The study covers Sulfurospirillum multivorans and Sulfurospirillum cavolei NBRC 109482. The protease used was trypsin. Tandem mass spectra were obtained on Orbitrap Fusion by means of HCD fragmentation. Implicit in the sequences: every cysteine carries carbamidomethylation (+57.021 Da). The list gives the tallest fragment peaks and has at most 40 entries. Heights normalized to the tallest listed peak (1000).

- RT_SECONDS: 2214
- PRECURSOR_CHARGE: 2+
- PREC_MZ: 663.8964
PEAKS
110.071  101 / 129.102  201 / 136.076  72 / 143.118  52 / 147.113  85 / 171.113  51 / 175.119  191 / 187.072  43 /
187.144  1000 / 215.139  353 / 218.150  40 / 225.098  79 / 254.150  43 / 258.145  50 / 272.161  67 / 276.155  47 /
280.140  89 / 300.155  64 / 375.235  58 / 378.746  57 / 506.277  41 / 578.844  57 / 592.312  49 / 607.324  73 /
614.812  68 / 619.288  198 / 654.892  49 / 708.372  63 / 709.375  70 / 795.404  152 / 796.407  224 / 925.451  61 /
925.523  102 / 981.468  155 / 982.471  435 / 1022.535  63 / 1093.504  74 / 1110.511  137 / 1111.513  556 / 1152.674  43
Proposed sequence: VATIGENLVVRR
Confidence: 0.90
Runners-up: -
Elemental formula: C57H103N19O17
Theoretical neutral mass: 1325.7779 Da
Explained intensity: 13%
Bonds covered: 4 of 11
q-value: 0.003
Precursor neutral mass: 1325.778 Da
Annotation: a2+ at 143.118; b2+ at 171.113; y1+ at 175.119; b3-H2O+ at 254.150; b3+ at 272.161; y6++ at 378.746; y10++ at 578.844; precursor-H2O++ at 654.892; y8-NH3+ at 925.523; b11+ at 1152.674
Likely co-fragmented peptide: TLEGESTTMSLR (2+, m/z 662.83): b2+ at 215.139; y3+ at 375.235; y4+ at 506.277; y5+ at 607.324; y6+ at 708.372; y7+ at 795.404; y9+ at 981.468; y10+ at 1110.511